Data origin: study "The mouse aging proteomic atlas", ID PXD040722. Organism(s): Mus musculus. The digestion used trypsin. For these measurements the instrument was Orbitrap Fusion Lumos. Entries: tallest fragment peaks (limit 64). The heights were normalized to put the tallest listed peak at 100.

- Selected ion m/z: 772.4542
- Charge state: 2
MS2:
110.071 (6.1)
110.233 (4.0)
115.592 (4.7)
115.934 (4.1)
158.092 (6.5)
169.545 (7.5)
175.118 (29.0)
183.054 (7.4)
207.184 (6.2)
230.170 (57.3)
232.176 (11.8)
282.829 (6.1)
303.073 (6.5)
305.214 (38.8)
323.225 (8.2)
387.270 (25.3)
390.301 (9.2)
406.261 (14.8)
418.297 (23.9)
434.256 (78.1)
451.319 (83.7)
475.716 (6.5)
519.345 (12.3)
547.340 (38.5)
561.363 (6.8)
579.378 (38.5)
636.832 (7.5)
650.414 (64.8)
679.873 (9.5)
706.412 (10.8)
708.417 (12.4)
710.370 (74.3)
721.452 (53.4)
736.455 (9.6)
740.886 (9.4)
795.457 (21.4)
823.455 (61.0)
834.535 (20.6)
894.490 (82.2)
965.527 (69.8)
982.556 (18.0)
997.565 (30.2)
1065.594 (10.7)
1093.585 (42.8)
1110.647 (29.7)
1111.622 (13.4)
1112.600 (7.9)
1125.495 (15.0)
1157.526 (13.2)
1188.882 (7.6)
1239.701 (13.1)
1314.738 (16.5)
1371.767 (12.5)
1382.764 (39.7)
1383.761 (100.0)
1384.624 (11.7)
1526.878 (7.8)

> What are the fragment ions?
| m/z | ion |
|---|---|
| 451.319 | y(1) +K(+304.21) |
| 579.378 | y(2) +Q |
| 650.414 | y(3) +A |
| 721.452 | y(4) +A |
| 834.535 | y(5) +I |
| 997.565 | y(6) +M(+31.99) |
| 1110.647 | y(7) +I |
| 434.256 | b(1) +(+304.21)-E |
| 547.340 | b(2) +I |
| 710.370 | b(3) +M(+31.99) |
| 823.455 | b(4) +I |
| 894.490 | b(5) +A |
| 965.527 | b(6) +A |
| 1093.585 | b(7) +Q |
| 561.363 | y(2)-H2O |
| 406.261 | a(1) |
| 519.345 | a(2) |
| 795.457 | a(4) |
| 1065.594 | a(7) |
| 305.214 | cleaved tag |

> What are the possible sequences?
(+304.21)-EIM(+31.99)IAAQK(+304.21), 0.90

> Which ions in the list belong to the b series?
b1, b2, b3, b4, b5, b6 and b7.

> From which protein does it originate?
Cytochrome c oxidase subunit 5B, mitochondrial (Cox5b, P19536), residues 49 to 56 (shared; other genes: 1).

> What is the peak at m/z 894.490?
The m/z 894.490 peak is b(5), meaning the first 5 residues (EIMIA), charge 1+.